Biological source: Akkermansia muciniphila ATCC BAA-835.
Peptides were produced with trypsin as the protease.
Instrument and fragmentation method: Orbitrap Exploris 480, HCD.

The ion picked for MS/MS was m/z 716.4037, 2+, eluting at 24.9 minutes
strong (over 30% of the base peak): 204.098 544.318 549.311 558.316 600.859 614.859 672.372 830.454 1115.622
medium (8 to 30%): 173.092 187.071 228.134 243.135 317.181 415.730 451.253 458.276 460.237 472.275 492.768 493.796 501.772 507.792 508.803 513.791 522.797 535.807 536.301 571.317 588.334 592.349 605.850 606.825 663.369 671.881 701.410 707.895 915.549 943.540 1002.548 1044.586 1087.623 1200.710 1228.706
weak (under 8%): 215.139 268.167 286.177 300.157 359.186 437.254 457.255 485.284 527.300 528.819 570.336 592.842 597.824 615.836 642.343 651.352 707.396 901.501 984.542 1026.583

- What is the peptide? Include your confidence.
  RAMTKLEITAINA
Probability: 0.99
Alternatives: none found

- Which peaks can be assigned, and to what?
  173.092	int TA
187.071	y2-NH3
204.098	y2
215.139	int IT
228.134	int IN
243.135	int LE
268.167	int ITA-H2O
286.177	int ITA
300.157	y3-NH3
317.181	y3
359.186	b3
415.730	b7²⁺
460.237	b4
472.275	b8²⁺
513.791	b9-H2O²⁺
522.797	b9²⁺
549.311	b10-H2O²⁺
558.316	b10²⁺
588.334	b5
605.850	b11-H2O²⁺
614.859	b11²⁺
663.369	b12-NH3²⁺
671.881	b12²⁺
701.410	b6
707.396	precursor-H2O²⁺
707.895	precursor-NH3²⁺
830.454	b7
915.549	a8
943.540	b8
1026.583	b9-H2O
1044.586	b9
1087.623	a10
1115.622	b10
1200.710	a11
1228.706	b11

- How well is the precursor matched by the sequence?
  theoretical_mz=716.4030; error=+0.9 ppm.

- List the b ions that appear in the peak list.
  b3, b4, b5, b6, b7, b8, b9, b10, b11 and b12.

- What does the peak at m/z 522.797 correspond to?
  The ion b9²⁺ gives the peak at m/z 522.797; it corresponds to the first 9 residues (RAMTKLEIT), charge 2+.

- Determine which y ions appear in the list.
  y2 and y3.